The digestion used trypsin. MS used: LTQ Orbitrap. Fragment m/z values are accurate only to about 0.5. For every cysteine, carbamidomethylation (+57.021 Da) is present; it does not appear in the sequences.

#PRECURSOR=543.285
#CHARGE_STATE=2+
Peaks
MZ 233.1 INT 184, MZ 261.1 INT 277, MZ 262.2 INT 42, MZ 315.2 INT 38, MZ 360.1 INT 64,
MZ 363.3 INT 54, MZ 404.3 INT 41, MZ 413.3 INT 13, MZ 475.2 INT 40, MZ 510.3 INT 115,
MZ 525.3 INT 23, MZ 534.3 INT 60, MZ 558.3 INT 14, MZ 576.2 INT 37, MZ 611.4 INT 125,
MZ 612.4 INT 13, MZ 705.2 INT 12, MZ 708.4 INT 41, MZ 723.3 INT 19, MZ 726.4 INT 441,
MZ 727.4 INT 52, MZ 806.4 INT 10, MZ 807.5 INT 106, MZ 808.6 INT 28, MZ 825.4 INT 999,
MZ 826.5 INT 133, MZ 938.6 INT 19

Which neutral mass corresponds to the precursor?
Computed: 1084.555 Da. Method: (m/z − 1.00728) × 2.

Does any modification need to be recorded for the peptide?
None to report.

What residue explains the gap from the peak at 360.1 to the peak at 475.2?
A gap of 115.1 fits aspartate (D), residue mass 115.0.

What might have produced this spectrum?
FLVDTFTSR
How sure: near certain

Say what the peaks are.
mz,ion
363.3,y3
510.3,y4
611.4,y5
726.4,y6
825.4,y7
261.1,b2
360.1,b3
475.2,b4
576.2,b5
708.4,y6-H2O
807.5,y7-H2O
404.3,y7-H2O²⁺
558.3,b5-H2O
806.4,b7-H2O
233.1,a2
534.3,precursor-H2O²⁺
612.4,y5 13C
727.4,y6 13C
808.6,y7-H2O 13C
826.5,y7 13C

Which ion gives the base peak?
That peak, m/z 825.4, is y7: the last 7 residues (VDTFTSR), charge 1+.

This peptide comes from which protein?
HECT-type E3 ubiquitin transferase (OsJ_35924, B9GCX0), residues 849 to 857.

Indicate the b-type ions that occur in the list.
b2, b3, b4 and b5.